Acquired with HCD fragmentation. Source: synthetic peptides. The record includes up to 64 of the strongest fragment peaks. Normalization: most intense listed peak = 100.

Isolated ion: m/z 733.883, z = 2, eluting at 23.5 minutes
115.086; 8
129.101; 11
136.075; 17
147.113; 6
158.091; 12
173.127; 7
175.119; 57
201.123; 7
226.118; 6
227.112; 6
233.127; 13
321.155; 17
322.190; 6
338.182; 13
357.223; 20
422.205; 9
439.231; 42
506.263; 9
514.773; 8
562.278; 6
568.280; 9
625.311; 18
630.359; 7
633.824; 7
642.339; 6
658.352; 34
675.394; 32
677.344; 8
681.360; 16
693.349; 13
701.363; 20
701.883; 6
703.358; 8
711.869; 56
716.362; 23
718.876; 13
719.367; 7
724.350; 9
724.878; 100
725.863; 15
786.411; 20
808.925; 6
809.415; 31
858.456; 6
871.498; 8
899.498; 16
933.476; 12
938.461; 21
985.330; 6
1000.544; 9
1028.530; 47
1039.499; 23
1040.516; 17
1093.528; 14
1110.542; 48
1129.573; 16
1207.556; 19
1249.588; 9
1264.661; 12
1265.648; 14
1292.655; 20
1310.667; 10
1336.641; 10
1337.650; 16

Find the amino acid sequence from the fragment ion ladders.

The precursor is at m/z 733.883, its charge is 2+, and its neutral mass is 1465.751 Da.

Reading from the C-terminal end, the y series starts at water plus a proton (19.018):
y1 175.119: +156.101 = R
y2 338.182: +163.063 = Y
y3 439.231: +101.049 = T
y4 568.280: +129.049 = E
y5 681.360: +113.080 = L/I
y6 809.415: +128.055 = Q
y7 938.461: +129.046 = E
y8 1039.499: +101.038 = T
y9 1110.542: +71.043 = A
From the end of the y ladder to the whole peptide (MH+): 356.22 = a gap, left open

b series, N-terminal end first, starting from the mass of a proton (1.007):
b2 201.123: +200.116 = a gap that fits L/I + S, or T + V (order open)
b3 357.223: +156.100 = R
b ion 658.352: +301.129 = a gap, left open
b ion 786.411: +128.059 = Q
b ion 899.498: +113.087 = L/I
b ion 1028.530: +129.032 = E
b ion 1129.573: +101.043 = T
b ion 1292.655: +163.082 = Y
Delta (MH+ - H2O - last b): 156.09 = R

The steps fix [200.116 Da]RATEQLETYR, where a mass stands for residues that they leave open. L is written for L/I.

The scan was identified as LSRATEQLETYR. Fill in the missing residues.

200.116 Da is LS, whose residues add up to 200.116.
Whole peptide: calculated 1465.753 Da, measured 1465.751.

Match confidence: confident, 99%
Fragment annotation: {"parent-H2O^2": 724.88, "y1": 175.12, "y9": 1110.54, "b9": 1028.53, "y3": 439.23, "b6": 658.35, "y6": 809.42, "y8": 1039.50, "y7": 938.46, "b3": 357.22, "b7": 786.41, "b11": 1292.66, "y10-NH3^2": 625.31, "y2-NH3": 321.16, "imm Y": 136.08, "y11-NH3 13C": 1337.65, "y5": 681.36, "b8": 899.50, "b10": 1129.57, "y9-NH3": 1093.53, "y2": 338.18, "a11": 1264.66, "y1-NH3": 158.09, "y11-NH3": 1336.64, "y3-NH3": 422.21, "a9": 1000.54, "b9-NH3^2": 506.26, "y4": 568.28, "a8": 871.50, "y11^2": 677.34, "b9^2": 514.77, "y10^2": 633.82, "a2": 173.13, "a6": 630.36, "b2": 201.12}